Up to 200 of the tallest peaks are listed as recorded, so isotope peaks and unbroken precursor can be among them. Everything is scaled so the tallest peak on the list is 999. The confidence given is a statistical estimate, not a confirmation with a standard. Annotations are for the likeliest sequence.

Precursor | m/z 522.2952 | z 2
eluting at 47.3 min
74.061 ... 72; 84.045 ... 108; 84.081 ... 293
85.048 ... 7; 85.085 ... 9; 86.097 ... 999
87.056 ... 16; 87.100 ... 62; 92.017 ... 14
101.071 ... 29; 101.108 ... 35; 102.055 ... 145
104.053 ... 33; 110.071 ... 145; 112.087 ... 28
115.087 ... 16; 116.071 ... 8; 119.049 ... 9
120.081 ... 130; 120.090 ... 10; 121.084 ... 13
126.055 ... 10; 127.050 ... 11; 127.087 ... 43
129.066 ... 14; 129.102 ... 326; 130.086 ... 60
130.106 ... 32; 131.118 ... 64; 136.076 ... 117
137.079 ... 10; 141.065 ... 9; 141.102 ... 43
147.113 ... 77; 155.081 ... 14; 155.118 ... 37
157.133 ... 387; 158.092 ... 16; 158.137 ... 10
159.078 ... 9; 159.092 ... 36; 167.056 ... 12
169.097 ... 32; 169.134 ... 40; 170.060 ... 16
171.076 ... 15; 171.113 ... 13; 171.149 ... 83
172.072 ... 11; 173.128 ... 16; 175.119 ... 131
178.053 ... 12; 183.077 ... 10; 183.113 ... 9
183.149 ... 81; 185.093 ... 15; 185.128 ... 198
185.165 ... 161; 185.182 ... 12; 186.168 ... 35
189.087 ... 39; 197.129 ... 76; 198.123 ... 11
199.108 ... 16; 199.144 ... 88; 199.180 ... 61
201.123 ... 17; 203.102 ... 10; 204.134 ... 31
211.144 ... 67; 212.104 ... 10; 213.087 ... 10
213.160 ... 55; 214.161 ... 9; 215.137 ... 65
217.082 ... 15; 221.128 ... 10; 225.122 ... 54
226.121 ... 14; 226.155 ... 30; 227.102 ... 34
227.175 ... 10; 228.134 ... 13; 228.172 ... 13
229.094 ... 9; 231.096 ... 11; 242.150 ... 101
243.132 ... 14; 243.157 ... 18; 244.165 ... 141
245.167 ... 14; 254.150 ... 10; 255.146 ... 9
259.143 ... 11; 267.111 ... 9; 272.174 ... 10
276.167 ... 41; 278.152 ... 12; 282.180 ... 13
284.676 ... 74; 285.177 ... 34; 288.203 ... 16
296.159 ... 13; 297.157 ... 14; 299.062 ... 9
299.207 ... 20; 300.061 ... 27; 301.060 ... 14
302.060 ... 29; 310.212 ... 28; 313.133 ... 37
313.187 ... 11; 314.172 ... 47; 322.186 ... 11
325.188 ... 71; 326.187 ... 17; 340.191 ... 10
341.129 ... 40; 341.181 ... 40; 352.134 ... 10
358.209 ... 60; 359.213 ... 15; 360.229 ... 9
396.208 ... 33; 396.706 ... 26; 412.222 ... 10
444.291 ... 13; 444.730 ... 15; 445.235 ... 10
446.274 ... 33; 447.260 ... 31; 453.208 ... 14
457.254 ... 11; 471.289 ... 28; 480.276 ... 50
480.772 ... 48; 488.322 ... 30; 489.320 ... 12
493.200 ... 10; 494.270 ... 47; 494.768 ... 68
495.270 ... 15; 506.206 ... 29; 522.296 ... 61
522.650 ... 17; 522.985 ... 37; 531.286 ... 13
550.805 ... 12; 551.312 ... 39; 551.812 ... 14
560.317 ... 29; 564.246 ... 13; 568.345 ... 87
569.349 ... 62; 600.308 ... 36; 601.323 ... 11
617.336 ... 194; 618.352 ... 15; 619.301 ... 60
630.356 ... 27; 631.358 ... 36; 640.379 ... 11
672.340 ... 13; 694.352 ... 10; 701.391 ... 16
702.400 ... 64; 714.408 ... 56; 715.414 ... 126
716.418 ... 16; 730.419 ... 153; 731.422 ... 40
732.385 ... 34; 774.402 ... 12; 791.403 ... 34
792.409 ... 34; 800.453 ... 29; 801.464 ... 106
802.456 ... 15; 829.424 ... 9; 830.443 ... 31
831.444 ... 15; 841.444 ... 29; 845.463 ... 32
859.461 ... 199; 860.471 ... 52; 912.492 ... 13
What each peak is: 175.12 -> y1 | 276.17 -> y2 | 446.27 -> y4 | 560.32 -> y5 | 617.34 -> y6 | 730.42 -> y7 | 859.46 -> y8 | 185.13 -> b2 | 314.17 -> b3 | 158.09 -> y1-NH3 | 259.14 -> y2-NH3 | 600.31 -> y6-NH3 | 841.44 -> y8-H2O | 296.16 -> b3-H2O | 157.13 -> a2 | 522.30 -> prec^2+ | 229.09 -> internal GNG | 74.06 -> immonium T | 84.05 -> immonium E-H2O | 86.10 -> immonium L/I | 87.06 -> immonium N | 102.06 -> immonium E | 112.09 -> immonium R-NH3 | 85.05 -> immonium E-H2O M+1 | 87.10 -> immonium L/I M+1 | 158.14 -> a2 M+1 | 731.42 -> y7 M+1 | 860.47 -> y8 M+1
Peptide: AIELGNGLTR 0.99
Chemical formula: C44H78N14O15; Bond coverage: 7 of 9; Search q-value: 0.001; From protein: Fumarylacetoacetase (DPMN_162690, A0A9D4EVE2); Location: 372-381; Taxon: Dreissena polymorpha

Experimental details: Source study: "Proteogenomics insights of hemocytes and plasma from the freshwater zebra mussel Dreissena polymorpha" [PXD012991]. Sample organism: Dreissena polymorpha. The proteins had been digested by trypsin. The mass spectrometer used for acquisition was Q Exactive.